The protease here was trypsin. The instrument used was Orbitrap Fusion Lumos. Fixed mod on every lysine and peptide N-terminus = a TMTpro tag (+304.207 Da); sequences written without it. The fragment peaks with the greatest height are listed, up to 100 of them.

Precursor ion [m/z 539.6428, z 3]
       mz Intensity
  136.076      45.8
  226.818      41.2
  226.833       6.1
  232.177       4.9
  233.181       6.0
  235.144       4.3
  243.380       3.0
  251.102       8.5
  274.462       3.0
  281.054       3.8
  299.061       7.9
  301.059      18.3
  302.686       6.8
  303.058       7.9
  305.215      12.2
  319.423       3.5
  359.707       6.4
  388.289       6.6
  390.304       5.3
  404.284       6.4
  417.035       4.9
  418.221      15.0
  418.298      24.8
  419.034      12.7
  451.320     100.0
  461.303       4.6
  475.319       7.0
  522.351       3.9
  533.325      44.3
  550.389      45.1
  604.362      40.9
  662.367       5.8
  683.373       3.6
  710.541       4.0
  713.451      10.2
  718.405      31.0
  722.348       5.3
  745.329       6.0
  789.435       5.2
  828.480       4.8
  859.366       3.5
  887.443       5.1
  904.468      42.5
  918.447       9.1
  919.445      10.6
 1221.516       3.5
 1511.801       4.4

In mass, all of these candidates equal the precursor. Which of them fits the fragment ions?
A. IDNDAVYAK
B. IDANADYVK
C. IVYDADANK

Chosen: B (IDANADYVK). Series b and y, matched ions: 4 for A, 10 for B and 2 for C.

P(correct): 99%
Assignments:
451.320 y1
136.076 immonium Y
550.389 y2
533.325 b2
904.468 b6
604.362 b3
718.405 b4
418.298 b1
305.215 whole tag
713.451 y3
390.304 a1
789.435 b5
887.443 b6-NH3
828.480 y4